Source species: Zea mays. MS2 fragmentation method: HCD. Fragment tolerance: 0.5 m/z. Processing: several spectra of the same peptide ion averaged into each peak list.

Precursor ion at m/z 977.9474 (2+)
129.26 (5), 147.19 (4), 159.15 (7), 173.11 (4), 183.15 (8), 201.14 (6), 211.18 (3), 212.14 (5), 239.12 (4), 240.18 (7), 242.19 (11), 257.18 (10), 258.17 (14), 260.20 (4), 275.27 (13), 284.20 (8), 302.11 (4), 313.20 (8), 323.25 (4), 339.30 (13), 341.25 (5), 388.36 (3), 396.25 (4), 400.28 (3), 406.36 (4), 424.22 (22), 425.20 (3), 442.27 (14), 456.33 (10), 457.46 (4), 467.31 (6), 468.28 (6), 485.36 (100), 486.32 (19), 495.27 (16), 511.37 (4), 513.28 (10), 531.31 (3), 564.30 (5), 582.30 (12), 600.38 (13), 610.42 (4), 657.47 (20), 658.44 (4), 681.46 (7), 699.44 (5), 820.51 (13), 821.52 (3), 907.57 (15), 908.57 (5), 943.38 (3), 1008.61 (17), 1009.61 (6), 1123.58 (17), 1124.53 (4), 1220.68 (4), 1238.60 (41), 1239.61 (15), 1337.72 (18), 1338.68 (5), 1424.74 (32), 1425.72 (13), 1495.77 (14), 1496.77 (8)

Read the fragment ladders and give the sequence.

For precursor m/z 977.9474 and charge 2+: neutral mass 1953.880 Da.

The y series is read from the C-terminus and starts from water plus a proton (19.018):
y1 147.19: +128.17 = K/Q
y2 275.27: +128.08 = K/Q
y3 388.36: +113.09 = L/I
y4 485.36: +97.00 = P
y6 657.47: +172.11 = a gap (could be A + T, or D + G, in either order)
y7 820.51: +163.04 = Y
y8 907.57: +87.06 = S
y9 1008.61: +101.04 = T
y10 1123.58: +114.97 = D
y11 1238.60: +115.02 = D
y12 1337.72: +99.12 = V
y13 1424.74: +87.02 = S
y14 1495.77: +71.03 = A
From the final y ion to the whole peptide (MH+): 459.12 = a gap, not read here

The b series goes from the N-terminus, and its starting value is a proton (1.007):
b2 201.14: +200.13 = a gap (could be A + E, or C + P, or L/I + S, or T + V, in either order)
b3 302.11: +100.97 = T
b ion 531.31: +229.20 = a gap (could be D + N, or K/Q + T, in either order)

The complement of y 1495.77 lies 158.01 from b 302.11: a gap (could be A + S, or G + T, in either order)

That gives (200.13 Da)T(158.01 Da)ASVDDTSY(172.11 Da)PL(K/Q)(K/Q); these steps do not settle the rest. I and L are not distinguished.

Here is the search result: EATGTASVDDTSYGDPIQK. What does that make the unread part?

EA weighs 200.080, for the gap of 200.13.
GT weighs 158.069, for the gap of 158.01.
GD weighs 172.048, for the gap of 172.11.
Calculated mass 1953.880 Da; observed 1953.880 Da.

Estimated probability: 0.99
Peak identities: 129.26 y1-18; 147.19 y1; 173.11 a2; 183.15 b2-18; 201.14 b2; 257.18 y2-18; 258.17 y2-17; 275.27 y2; 284.20 b3-18; 302.11 b3; 341.25 b4-18; 388.36 y3; 442.27 b5-18; 467.31 y4-18; 468.28 y4-17; 485.36 y4; 486.32 y4 M+1; 513.28 b6-18; 531.31 b6; 600.38 y5 or b7-18; 657.47 y6; 658.44 y6 M+1; 699.44 b8-18; 820.51 y7; 821.52 y7 M+1; 907.57 y8; 908.57 y8 M+1; 1008.61 y9; 1009.61 y9 M+1; 1123.58 y10; 1124.53 y10 M+1; 1220.68 y11-18; 1238.60 y11; 1239.61 y11 M+1; 1337.72 y12; 1338.68 y12 M+1; 1424.74 y13; 1425.72 y13 M+1; 1495.77 y14; 1496.77 y14 M+1